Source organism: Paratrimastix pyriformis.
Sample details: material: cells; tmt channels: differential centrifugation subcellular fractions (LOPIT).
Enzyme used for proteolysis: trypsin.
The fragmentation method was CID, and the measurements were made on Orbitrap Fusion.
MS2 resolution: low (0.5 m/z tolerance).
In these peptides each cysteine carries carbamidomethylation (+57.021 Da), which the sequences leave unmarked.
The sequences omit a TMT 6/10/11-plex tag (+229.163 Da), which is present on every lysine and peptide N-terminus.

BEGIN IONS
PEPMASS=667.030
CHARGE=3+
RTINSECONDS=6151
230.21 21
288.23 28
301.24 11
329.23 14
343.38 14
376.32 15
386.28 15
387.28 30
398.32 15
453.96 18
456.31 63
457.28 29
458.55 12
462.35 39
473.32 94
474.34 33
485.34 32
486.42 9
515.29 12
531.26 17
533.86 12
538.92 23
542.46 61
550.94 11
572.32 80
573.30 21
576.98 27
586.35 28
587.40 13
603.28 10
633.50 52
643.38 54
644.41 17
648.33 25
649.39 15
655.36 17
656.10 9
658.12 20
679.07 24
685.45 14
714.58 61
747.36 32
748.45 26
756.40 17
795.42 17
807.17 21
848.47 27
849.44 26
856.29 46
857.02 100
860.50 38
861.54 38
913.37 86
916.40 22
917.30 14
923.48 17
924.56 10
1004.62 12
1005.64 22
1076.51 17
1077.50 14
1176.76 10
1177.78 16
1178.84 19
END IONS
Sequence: LLPNQQCCLAGQVIR
Reliability: very high
Monoisotopic mass: 1998.0706 Da | Explained intensity: 44% | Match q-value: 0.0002 | Source protein: Actin-binding protein F (PAPYR_115, A0ABQ8UXR4) | Position in protein: 932-946 | Organism: Paratrimastix pyriformis
Ions assigned: y2 at 288.23; b1 at 343.38; y3 at 387.28; b2 at 456.31; y4 at 515.29; y9(2+) at 538.92; b7(2+) at 542.46; y5 at 572.32; y5 13C at 573.30; y10(2+) at 603.28; y6 at 643.38; y6 13C at 644.41; b9(2+) at 679.07; b10(2+) at 714.58; y7 at 756.40; b5 at 795.42; b12(2+) at 807.17; b13(2+) at 856.29; b14(2+) at 913.37; y8 at 916.40; y8 13C at 917.30; b6 at 923.48; b6 13C at 924.56; y9 at 1076.51; y9 13C at 1077.50